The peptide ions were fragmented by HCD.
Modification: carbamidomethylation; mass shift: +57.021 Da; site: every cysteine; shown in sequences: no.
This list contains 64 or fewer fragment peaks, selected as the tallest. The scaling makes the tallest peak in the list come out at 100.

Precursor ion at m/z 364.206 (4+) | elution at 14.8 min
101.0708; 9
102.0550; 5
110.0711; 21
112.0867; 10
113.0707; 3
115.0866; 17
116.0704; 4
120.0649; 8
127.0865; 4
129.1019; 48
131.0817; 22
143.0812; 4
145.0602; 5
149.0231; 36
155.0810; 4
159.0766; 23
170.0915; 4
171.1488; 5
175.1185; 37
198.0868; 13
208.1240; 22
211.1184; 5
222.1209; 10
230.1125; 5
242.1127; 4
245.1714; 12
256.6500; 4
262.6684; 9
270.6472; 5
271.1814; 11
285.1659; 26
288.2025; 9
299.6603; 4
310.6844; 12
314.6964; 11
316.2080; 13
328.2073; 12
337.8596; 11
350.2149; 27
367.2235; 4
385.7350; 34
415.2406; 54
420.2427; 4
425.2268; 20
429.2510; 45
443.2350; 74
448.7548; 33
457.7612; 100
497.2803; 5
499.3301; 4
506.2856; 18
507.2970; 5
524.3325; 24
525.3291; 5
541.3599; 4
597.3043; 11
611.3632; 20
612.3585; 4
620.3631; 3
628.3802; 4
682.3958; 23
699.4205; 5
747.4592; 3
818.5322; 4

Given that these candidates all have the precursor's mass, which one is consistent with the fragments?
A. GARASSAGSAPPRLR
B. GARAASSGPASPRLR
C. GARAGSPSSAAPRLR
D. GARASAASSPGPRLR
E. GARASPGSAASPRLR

Candidate E: GARASPGSAASPRLR. Tally of matched b and y ions: 9 for A, 9 for B, 8 for C, 9 for D and 18 for E.

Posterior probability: 99%
Identified fragments:
101.0708: a2
112.0867: immonium R-NH3
115.0866: int(AA-CO)
127.0865: int(PG-CO)
131.0817: int(AS-CO)
143.0812: int(AA)
145.0602: int(GS)
155.0810: int(PG)
159.0766: int(AS)
170.0915: b4-NH3^2
175.1185: y1
222.1209: b5^2
230.1125: int(SAA)
242.1127: int(SPG)
262.6684: y4-NH3^2
270.6472: b6^2
271.1814: y4^2
285.1659: b3
288.2025: y2
314.6964: y5^2
337.8596: y10^3
350.2149: y6^2
385.7350: y7^2
415.2406: a5
420.2427: y8-H2O^2
425.2268: b5-H2O
429.2510: y8^2
443.2350: b5
448.7548: y9-H2O^2
457.7612: y9^2
497.2803: y10-H2O^2
506.2856: y10^2
524.3325: y4-NH3
541.3599: y4
597.3043: b7
611.3632: y5-NH3
628.3802: y5
682.3958: y6-NH3
699.4205: y6